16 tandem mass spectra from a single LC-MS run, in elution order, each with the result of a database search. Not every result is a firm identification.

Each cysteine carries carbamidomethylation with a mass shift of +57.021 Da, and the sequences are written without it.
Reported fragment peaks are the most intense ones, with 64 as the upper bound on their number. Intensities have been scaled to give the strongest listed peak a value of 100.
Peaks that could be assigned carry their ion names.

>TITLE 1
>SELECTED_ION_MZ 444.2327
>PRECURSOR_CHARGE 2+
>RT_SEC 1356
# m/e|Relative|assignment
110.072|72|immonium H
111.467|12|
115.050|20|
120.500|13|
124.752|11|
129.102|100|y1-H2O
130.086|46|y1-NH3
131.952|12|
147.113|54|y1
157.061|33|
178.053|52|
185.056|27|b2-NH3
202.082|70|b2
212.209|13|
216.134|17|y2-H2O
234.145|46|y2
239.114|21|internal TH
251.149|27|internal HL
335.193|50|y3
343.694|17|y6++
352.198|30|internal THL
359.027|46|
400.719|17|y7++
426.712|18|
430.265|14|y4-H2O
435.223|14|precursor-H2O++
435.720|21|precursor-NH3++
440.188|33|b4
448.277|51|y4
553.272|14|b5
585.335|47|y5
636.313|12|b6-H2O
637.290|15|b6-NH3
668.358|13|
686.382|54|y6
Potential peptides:
  SNTHLTSK (prob. 0.99)
Modified residues: none | Elemental formula: C36H62N12O14 | Calculated mass: 886.4508 Da | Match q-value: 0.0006 | Residues the ladder does not order: none

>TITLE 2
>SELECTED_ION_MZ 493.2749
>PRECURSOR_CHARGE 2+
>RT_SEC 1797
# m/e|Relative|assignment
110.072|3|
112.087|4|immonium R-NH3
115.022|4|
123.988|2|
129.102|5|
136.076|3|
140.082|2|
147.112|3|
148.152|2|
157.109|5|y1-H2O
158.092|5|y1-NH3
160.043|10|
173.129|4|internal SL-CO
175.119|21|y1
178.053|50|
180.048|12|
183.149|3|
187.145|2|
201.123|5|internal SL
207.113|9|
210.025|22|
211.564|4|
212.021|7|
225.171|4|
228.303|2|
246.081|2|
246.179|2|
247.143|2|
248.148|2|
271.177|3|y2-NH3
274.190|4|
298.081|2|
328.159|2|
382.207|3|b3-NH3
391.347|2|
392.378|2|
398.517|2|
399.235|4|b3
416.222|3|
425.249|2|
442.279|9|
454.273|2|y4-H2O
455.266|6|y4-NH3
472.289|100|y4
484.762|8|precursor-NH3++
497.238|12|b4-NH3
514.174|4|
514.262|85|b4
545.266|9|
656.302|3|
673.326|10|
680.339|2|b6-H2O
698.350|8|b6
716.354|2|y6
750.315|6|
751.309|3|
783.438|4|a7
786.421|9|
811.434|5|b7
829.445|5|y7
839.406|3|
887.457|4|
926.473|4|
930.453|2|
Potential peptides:
  RLEDPSLR (prob. 0.99)
Modified residues: none | Elemental formula: C41H72N14O14 | Calculated mass: 984.5352 Da | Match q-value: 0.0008 | Residues the ladder does not order: P5-S6

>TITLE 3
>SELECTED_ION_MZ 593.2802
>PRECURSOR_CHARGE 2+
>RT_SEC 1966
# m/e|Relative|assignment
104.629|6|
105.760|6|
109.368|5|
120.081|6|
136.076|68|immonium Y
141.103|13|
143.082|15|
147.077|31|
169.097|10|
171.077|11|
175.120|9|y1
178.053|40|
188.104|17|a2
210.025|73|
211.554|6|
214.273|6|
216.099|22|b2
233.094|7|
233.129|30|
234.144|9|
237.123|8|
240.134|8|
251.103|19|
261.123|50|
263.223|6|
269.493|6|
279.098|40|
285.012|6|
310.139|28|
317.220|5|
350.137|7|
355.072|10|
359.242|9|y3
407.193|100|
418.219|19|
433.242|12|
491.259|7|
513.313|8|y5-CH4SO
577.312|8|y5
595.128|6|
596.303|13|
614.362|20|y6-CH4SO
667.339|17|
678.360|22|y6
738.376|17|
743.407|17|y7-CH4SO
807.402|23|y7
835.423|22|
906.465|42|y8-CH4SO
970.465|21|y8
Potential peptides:
  NTYETAM(+15.99)AIR (prob. 0.90)
Modified residues: oxidation on M7 | Elemental formula: C49H80N14O18S | Calculated mass: 1184.5496 Da | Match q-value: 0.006 | Residues the ladder does not order: N1-T2, A6-M7, A8-I9

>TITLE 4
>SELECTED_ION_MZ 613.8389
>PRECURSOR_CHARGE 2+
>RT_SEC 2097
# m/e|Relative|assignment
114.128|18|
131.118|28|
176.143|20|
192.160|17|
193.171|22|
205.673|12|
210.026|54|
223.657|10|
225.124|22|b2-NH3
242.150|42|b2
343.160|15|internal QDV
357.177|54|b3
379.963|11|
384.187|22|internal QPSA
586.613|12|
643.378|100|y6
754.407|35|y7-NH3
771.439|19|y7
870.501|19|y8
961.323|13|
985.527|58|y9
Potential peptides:
  LQDVQPSAQLK (prob. 0.90)
Modified residues: none | Elemental formula: C53H91N15O18 | Calculated mass: 1225.6667 Da | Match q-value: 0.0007 | Residues the ladder does not order: L1-Q2, P6-K11

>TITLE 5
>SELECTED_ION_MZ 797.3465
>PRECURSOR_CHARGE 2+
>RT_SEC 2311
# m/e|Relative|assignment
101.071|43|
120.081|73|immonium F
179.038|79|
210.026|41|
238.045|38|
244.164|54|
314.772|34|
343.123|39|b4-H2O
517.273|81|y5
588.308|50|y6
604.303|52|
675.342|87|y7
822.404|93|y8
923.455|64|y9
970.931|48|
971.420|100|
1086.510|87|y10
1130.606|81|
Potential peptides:
  ESSGM(+15.99)YTFSAPTSGR (prob. 0.90)
Modified residues: oxidation on M5 | Elemental formula: C66H100N18O26S | Calculated mass: 1592.6777 Da | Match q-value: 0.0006 | Residues the ladder does not order: E1-M5, P11-R15

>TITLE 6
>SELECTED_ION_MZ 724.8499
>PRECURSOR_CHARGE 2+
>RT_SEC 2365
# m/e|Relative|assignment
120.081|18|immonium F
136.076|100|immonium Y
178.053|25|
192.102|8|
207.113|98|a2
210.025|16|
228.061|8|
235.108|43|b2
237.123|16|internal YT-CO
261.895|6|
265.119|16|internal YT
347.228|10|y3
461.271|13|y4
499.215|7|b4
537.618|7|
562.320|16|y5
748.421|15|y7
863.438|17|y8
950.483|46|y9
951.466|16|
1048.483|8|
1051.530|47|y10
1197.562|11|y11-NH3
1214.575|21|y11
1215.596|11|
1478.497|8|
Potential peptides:
  SFYTSDSVTNTVK (prob. 0.99)
Modified residues: none | Elemental formula: C63H97N15O24 | Calculated mass: 1447.6831 Da | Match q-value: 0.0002 | Residues the ladder does not order: S1-F2, S7-V8, T11-K13

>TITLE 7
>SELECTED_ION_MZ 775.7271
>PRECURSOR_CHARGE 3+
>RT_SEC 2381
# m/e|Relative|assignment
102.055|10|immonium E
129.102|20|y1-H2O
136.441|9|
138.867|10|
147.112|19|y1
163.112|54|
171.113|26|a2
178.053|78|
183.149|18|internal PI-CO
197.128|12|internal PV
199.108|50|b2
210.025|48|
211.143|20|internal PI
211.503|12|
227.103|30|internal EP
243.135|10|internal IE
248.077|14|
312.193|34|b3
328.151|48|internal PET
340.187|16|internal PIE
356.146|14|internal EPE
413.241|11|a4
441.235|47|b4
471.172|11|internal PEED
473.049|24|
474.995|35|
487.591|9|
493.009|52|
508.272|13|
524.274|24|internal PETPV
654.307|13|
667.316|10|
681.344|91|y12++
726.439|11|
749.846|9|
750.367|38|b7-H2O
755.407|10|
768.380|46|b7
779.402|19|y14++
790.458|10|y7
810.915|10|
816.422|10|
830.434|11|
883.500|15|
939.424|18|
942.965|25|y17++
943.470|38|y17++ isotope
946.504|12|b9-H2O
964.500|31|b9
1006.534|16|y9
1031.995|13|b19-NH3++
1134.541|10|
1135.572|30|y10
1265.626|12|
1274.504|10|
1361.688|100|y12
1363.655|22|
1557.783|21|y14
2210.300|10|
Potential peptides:
  TPIEPETPVPEEDTSKVETVK (prob. 0.90)
Modified residues: none | Elemental formula: C101H165N23O39 | Calculated mass: 2324.1635 Da | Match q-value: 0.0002 | Residues the ladder does not order: T1-P2, P5-T7, P8-V9, P10-E11, D13-T14, S15-V20

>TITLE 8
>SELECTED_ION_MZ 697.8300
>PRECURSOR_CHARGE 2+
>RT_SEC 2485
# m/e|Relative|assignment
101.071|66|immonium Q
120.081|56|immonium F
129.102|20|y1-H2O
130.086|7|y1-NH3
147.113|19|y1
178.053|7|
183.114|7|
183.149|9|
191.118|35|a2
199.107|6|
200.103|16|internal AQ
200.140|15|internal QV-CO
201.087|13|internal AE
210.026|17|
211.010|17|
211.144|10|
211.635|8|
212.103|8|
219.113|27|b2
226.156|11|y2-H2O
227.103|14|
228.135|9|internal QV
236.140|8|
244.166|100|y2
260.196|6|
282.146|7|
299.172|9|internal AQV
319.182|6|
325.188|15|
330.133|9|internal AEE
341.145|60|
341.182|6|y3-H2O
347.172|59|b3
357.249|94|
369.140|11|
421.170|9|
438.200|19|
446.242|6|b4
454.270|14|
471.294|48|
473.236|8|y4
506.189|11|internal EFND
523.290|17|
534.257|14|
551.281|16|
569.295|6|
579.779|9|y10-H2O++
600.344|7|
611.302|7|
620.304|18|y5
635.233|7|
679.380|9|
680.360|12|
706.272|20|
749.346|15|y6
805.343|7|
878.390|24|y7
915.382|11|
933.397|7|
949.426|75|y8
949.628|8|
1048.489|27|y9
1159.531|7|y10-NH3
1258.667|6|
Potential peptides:
  FAQVAEEFNDPK (prob. 0.99)
Modified residues: none | Elemental formula: C63H91N15O21 | Calculated mass: 1393.6514 Da | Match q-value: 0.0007 | Residues the ladder does not order: F1-A2, N9-D10

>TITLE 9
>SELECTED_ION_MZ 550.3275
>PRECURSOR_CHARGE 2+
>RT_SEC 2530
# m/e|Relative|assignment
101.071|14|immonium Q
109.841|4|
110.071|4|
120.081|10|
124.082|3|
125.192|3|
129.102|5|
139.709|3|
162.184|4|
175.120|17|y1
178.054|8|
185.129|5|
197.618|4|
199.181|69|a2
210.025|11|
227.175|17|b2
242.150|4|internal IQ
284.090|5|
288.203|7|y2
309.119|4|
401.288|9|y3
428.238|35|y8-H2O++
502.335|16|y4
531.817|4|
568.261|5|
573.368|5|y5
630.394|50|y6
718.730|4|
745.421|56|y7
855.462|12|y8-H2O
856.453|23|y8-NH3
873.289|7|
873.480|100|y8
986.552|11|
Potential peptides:
  IIQDGATLLR (prob. 0.99)
Modified residues: none | Elemental formula: C48H86N14O15 | Calculated mass: 1098.6397 Da | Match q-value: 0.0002 | Residues the ladder does not order: none

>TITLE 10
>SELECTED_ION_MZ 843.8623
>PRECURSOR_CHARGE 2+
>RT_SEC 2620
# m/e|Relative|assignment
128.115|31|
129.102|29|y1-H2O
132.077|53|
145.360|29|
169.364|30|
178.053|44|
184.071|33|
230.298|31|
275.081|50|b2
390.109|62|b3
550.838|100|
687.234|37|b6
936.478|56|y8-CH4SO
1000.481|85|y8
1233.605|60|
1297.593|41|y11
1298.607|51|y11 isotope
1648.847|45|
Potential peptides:
  NCDPEAPLM(+15.99)M(+15.99)YVSK (prob. 0.60)

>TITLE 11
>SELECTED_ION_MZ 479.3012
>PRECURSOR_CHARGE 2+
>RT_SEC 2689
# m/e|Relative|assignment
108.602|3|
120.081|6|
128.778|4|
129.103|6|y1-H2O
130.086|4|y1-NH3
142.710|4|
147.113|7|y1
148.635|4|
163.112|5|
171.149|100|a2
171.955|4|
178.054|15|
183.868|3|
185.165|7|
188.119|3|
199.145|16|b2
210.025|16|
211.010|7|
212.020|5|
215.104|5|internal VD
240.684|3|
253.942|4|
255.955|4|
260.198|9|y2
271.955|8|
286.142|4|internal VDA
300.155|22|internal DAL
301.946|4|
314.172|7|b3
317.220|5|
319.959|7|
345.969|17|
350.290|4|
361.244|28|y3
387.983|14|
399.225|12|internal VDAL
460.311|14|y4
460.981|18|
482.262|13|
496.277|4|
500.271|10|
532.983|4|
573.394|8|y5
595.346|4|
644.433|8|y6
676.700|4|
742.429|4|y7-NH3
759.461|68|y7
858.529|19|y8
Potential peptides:
  VVDALVTLK (prob. 0.99)
Modified residues: none | Elemental formula: C44H80N10O13 | Calculated mass: 956.5906 Da | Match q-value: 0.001 | Residues the ladder does not order: none

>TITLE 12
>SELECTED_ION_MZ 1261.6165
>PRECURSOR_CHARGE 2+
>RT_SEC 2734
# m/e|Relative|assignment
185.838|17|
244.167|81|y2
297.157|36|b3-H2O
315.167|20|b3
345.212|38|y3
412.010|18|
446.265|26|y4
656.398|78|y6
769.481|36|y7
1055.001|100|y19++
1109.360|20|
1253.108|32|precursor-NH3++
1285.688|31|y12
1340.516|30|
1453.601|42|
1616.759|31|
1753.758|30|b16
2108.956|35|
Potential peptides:
  LNSVPEEHTDDNSSIDLPLTTPK (prob. 0.90)
Modified residues: none | Elemental formula: C107H172N28O42 | Calculated mass: 2521.2184 Da | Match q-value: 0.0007 | Residues the ladder does not order: L1-S3, P5-D11, N12-D16, P18-L19, P22-K23

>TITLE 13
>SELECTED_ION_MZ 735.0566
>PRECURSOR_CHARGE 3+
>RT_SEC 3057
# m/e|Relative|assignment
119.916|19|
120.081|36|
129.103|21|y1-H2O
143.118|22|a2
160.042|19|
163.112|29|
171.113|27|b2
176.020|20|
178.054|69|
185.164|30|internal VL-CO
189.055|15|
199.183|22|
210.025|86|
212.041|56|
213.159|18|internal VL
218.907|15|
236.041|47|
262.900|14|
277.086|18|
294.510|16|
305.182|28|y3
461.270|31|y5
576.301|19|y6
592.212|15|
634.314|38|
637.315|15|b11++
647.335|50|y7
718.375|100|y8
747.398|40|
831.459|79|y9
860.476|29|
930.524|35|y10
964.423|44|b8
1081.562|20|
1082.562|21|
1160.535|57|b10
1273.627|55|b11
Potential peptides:
  AVEEEYKDPVLVLAADGVGTK (prob. 0.99)
Modified residues: none | Elemental formula: C98H159N23O34 | Calculated mass: 2202.1420 Da | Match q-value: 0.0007 | Residues the ladder does not order: A1-V2, E3-D8, P9-V10, G17-V18, G19-K21

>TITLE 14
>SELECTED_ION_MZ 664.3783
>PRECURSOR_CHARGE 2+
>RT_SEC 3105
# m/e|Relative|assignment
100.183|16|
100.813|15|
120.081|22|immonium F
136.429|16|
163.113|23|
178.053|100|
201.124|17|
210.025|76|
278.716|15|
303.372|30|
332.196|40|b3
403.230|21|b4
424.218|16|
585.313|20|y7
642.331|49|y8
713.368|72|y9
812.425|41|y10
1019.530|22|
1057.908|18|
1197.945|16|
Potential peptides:
  ALFALVAGPGAGGAR (prob. 0.90)
Modified residues: none | Elemental formula: C60H98N18O16 | Calculated mass: 1326.7408 Da | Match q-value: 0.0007 | Residues the ladder does not order: A1-F3, P9-R15

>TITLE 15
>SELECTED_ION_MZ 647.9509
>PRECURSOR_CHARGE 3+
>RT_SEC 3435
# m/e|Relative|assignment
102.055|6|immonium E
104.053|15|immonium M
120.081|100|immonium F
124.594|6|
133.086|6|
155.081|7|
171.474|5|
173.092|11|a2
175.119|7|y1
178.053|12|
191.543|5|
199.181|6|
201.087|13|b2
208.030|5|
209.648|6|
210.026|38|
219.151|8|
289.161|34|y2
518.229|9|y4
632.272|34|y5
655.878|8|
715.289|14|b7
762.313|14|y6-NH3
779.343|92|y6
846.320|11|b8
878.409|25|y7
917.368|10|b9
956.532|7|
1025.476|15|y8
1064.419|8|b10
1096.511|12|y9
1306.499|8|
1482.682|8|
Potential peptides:
  AEDQGDVMAFVFNNDNR (prob. 0.99)
Modified residues: none | Elemental formula: C81H120N24O30S | Calculated mass: 1940.8323 Da | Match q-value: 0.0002 | Residues the ladder does not order: A1-E2, D3-V7, N14-D15

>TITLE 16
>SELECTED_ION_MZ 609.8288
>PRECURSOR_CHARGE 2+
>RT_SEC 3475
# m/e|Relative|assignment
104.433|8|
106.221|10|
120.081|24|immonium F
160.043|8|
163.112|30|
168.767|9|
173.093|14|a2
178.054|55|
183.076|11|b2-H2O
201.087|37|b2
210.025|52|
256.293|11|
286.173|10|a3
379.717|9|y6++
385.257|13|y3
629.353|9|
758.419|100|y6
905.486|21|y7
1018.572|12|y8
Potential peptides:
  EALFPFEPIR (prob. 0.90)
Modified residues: none | Elemental formula: C59H87N13O15 | Calculated mass: 1217.6445 Da | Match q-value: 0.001 | Residues the ladder does not order: E1-A2, P5-E7, P8-R10

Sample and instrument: Enzyme used for proteolysis: trypsin. For these measurements the instrument was Q Exactive and fragmentation was done by HCD.